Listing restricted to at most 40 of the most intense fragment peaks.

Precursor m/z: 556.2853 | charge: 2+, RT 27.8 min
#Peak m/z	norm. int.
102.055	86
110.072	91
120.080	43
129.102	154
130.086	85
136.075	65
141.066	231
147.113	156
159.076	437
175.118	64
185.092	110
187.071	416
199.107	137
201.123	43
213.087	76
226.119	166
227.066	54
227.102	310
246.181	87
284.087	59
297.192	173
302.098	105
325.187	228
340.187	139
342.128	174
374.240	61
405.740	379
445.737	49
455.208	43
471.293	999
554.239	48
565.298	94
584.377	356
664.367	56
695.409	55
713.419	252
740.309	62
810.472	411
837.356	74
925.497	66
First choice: GEDPELPGAVK
Probability correct: 99%
Mass error: +0.3 ppm
Cleavages seen: 8 of 10
Neutral mass: 1110.556 Da
Residues the ladder does not order: G1-E2, G8-A9
Assignments:
| m/z | ion |
|---|---|
| 102.055 | immonium E |
| 129.102 | y1-H2O |
| 130.086 | y1-NH3 |
| 147.113 | y1 |
| 159.076 | a2 |
| 185.092 | internal DP-CO |
| 187.071 | b2 |
| 199.107 | internal PE-CO |
| 213.087 | internal DP |
| 226.119 | internal PGA |
| 227.102 | internal PE |
| 246.181 | y2 |
| 284.087 | b3-H2O |
| 302.098 | b3 |
| 325.187 | internal PGAV |
| 340.187 | internal PEL |
| 342.128 | internal EDP |
| 374.240 | y4 |
| 405.740 | y8²⁺ |
| 471.293 | y5 |
| 565.298 | internal PELPGA |
| 584.377 | y6 |
| 695.409 | y7-H2O |
| 713.419 | y7 |
| 810.472 | y8 |
| 925.497 | y9 |

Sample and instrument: For these spectra the fragmentation method was HCD. Material: synthetic peptides.